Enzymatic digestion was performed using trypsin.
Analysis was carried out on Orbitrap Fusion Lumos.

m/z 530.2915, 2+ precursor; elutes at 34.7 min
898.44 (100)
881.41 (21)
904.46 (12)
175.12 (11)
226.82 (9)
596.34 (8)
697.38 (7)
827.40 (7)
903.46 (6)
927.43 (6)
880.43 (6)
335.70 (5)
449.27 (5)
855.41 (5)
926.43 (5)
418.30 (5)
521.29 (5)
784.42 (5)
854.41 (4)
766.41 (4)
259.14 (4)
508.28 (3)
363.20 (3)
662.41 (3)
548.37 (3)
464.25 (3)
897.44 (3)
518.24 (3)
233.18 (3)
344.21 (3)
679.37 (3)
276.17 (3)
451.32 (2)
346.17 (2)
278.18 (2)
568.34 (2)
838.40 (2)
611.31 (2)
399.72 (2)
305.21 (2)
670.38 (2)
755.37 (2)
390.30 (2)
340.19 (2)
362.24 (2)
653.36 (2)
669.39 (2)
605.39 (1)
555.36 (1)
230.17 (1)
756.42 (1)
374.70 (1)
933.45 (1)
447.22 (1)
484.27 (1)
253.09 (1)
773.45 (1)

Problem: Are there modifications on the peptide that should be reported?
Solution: Yes, modified as follows: a TMTpro tag on the N-terminus.

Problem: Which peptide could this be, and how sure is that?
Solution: [TMTpro]-GSFTSTR
ID confidence: very high, 99%
Competing matches: none in contention

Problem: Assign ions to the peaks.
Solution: y1 at 175.12 | y2 at 276.17 | y3 at 363.20 | y4 at 464.25 | y5 at 611.31 | b1 at 362.24 | b2 at 449.27 | b3 at 596.34 | b4 at 697.38 | b5 at 784.42 | y2-NH3 at 259.14 | y3-NH3 at 346.17 | y4-NH3 at 447.22 | b4-H2O at 679.37 | b5-H2O at 766.41 | a3 at 568.34 | a4 at 669.39 | a5 at 756.42 | prec-H2O^2 at 521.29 | whole tag at 305.21

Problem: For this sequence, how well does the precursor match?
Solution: Using the theoretical m/z of 530.2913, one obtains an error of +0.3 ppm.

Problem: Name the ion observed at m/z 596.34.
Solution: The annotation at m/z 596.34 is b3, which stands for the first 3 residues (GSF), charge 1+.